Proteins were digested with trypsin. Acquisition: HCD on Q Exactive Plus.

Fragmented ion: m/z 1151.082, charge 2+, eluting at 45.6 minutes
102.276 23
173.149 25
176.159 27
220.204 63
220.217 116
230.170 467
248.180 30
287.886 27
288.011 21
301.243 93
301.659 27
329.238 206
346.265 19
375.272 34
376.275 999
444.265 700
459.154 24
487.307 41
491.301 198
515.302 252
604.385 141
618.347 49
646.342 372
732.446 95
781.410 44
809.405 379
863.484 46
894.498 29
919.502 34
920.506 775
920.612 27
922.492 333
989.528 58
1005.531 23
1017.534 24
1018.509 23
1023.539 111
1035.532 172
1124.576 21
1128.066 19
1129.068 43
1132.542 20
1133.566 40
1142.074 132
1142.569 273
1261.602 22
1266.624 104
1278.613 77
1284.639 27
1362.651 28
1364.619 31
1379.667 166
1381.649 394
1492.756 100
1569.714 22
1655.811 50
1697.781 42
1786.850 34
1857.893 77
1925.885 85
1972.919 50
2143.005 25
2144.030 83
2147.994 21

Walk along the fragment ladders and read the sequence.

Converting the precursor at m/z 1151.082 (2+) to neutral mass gives 2300.149 Da.

y ladder, starting at 19.018 for water plus a proton, read from the C-terminus:
y1 376.275: +357.257 = K(+229.16)
y2 491.301: +115.026 = D
y3 604.385: +113.084 = L/I
y4 732.446: +128.061 = Q
y5 863.484: +131.038 = M
y6 920.506: +57.022 = G
y7 1035.532: +115.026 = tentatively D
y9 1278.613: +243.081 = a gap consistent with D + Q, or E + N, or G + W
y10 1379.667: +101.054 = T
y11 1492.756: +113.089 = L/I
y12 1655.811: +163.055 = Y
y13 1786.850: +131.039 = M
y14 1857.893: +71.043 = A
y15 1972.919: +115.026 = D
Interval from the last y ion to the full peptide (MH+): 328.24 = V with the terminal +229.16

With a proton (1.007) as the starting point, the b ladder from the N-terminus reads:
b1 329.238: +328.231 = V with the terminal +229.16
b2 444.265: +115.027 = D
b3 515.302: +71.037 = A
b4 646.342: +131.040 = M
b5 809.405: +163.063 = Y
b6 922.492: +113.087 = L/I
b7 1023.539: +101.047 = T
b9 1266.624: +243.085 = a gap consistent with D + Q, or E + N, or G + W
b10 1381.649: +115.025 = tentatively D
b12 1569.714: +188.065 = a gap consistent with G + M, or S + T
b13 1697.781: +128.067 = Q
b15 1925.885: +228.104 = a gap consistent with D + L/I, or E + V, or M + P, or N + N
Remainder from the last b ion to MH+ minus water: 357.26 = K(+229.16)

Together the steps give (+229.16)-VDAMYLT(243.085 Da)(115.025 Da)GMQLDK(+229.16), with each open stretch written as its mass. L = Leu or Ile.

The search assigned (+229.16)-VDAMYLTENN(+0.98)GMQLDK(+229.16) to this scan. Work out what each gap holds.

243.085 Da is EN, whose residues add up to 243.086.
115.025 Da is N(+0.98), whose residues add up to 115.027.
Peptide mass: 2300.143 Da (calculated).

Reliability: near certain, 99%
Matched peaks: 376.275 y_1; 920.506 y_6; 444.265 b_2; 230.170 cleaved tag; 1381.649 b_10; 809.405 b_5; 646.342 b_4; 922.492 b_6; 1142.569 prec-NH3++; 515.302 b_3; 329.238 b_1; 491.301 y_2; 1035.532 y_7; 1379.667 y_10; 604.385 y_3; 1142.074 prec-H2O++; 1023.539 b_7; 1266.624 b_9; 1492.756 y_11; 732.446 y_4; 301.243 a_1; 1925.885 b_15; 1857.893 y_14; 1278.613 y_9; 1972.919 y_15; 1655.811 y_12; 618.347 a_4; 863.484 y_5; 781.410 a_5; 1697.781 b_13; 487.307 a_3; 1786.850 y_13; 1364.619 b_10-NH3; 894.498 a_6; 1362.651 y_10-NH3; 1005.531 b_7-H2O; 1018.509 y_7-NH3; 1569.714 b_12; 1261.602 y_9-NH3; 1132.542 y_8-NH3